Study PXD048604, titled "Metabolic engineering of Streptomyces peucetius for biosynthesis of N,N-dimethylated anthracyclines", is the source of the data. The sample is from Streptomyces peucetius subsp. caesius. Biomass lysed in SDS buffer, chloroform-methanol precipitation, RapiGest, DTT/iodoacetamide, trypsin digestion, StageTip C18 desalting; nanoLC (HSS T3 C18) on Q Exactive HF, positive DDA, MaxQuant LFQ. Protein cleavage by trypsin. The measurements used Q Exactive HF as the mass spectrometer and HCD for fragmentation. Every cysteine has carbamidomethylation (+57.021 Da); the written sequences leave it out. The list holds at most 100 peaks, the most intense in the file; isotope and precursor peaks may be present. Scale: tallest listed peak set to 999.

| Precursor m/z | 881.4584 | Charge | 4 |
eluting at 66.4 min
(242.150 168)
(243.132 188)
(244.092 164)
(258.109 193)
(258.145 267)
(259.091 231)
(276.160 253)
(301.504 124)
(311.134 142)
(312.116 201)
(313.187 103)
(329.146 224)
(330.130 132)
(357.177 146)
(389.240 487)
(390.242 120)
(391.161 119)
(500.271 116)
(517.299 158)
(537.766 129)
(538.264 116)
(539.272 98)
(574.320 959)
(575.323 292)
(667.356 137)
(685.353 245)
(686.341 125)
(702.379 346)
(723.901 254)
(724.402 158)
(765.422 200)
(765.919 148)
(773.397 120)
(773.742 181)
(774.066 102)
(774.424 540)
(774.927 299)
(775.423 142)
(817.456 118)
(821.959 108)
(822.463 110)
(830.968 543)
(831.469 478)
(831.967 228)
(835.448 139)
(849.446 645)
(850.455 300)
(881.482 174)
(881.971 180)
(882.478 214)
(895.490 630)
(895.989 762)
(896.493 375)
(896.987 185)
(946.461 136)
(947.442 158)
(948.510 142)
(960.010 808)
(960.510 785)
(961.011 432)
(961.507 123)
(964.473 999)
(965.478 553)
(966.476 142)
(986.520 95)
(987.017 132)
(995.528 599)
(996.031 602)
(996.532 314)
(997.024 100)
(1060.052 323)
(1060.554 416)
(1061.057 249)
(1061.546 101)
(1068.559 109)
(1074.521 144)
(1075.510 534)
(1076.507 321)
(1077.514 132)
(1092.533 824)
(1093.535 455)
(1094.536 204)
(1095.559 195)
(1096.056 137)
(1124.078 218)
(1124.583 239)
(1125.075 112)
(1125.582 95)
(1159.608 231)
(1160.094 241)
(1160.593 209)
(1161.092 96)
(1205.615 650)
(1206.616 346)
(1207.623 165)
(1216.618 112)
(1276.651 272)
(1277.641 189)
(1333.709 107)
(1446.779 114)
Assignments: [(276.160, "y2 +EK"), (389.240, "y3 +L"), (517.299, "y4 +Q"), (574.320, "y5 +G"), (702.379, "y6 +Q"), (849.446, "y7 +F"), (964.473, "y8 +D"), (1092.533, "y9 +Q"), (1205.615, "y10 +L"), (1276.651, "y11 +A"), (1095.559, "y19 2+"), (835.448, "b7"), (1333.709, "b12"), (667.356, "b12 2+"), (1446.779, "b13 +I"), (723.901, "b13 2+"), (774.424, "b14 2+ +T"), (830.968, "b15 2+ +L"), (895.490, "b16 2+ +E"), (960.010, "b17 2+ +E"), (995.528, "b18 2+ +A"), (1060.052, "b19 2+ +E"), (1124.078, "b20 2+ +Q"), (1159.608, "b21 2+ +A"), (773.397, "b21 3+"), (258.145, "y2-H2O"), (500.271, "y4-NH3"), (685.353, "y6-NH3"), (946.461, "y8-H2O"), (947.442, "y8-NH3"), (1074.521, "y9-H2O"), (1075.510, "y9-NH3"), (537.766, "y9-H2O 2+"), (817.456, "b7-H2O"), (765.422, "b14-H2O 2+"), (821.959, "b15-H2O 2+"), (986.520, "b18-H2O 2+"), (987.017, "b18-NH3 2+"), (242.150, "int. LQ"), (243.132, "int. LE"), (244.092, "int. QD"), (258.109, "int. EQ"), (259.091, "int. EE"), (311.134, "int. AEQ-H2O"), (313.187, "int. QAL"), (329.146, "int. AEQ"), (330.130, "int. EEA"), (357.177, "int. LQD"), (391.161, "int. QDF"), (390.242, "y3 M+1"), (538.264, "y9-H2O 2+ M+1"), (575.323, "y5 M+1"), (724.402, "b13 2+ M+1"), (765.919, "b14-H2O 2+ M+1"), (774.927, "b14 2+ M+1"), (775.423, "b14 2+ M+2"), (822.463, "b15-H2O 2+ M+1"), (831.469, "b15 2+ M+1"), (831.967, "b15 2+ M+2"), (850.455, "y7 M+1"), (895.989, "b16 2+ M+1"), (896.493, "b16 2+ M+2"), (896.987, "b16 2+ M+3"), (960.510, "b17 2+ M+1"), (961.011, "b17 2+ M+2"), (961.507, "b17 2+ M+3"), (965.478, "y8 M+1"), (966.476, "y8 M+2"), (996.031, "b18 2+ M+1"), (996.532, "b18 2+ M+2"), (1060.554, "b19 2+ M+1"), (1061.057, "b19 2+ M+2"), (1076.507, "y9-NH3 M+1"), (1077.514, "y9-NH3 M+2"), (1093.535, "y9 M+1"), (1094.536, "y9 M+2"), (1096.056, "y19 2+ M+1"), (1124.583, "b20 2+ M+1"), (1125.075, "b20 2+ M+2"), (1125.582, "b20 2+ M+3"), (1206.616, "y10 M+1"), (1207.623, "y10 M+2")]
Leading candidate: KLYTESLIGRGDITLEEAEQALQDFQGQLEK
Posterior probability: 0.99
PTMs: none; Chemical formula: C154H248N40O54; Monoisotopic mass: 3521.7890 Da; Backbone bonds with an ion: 19 of 30; Source protein: Multifunctional oxoglutarate decarboxylase/oxoglutarate dehydrogenase thiamine pyrophosphate-binding subunit/dihydrolipoyllysine-residue succinyltransferase subunit (OGH68_24680, A0ABY6IBF5); Protein positions: 810-840; Stretches of unproven order: K1-L7, I8-D12, E30-K31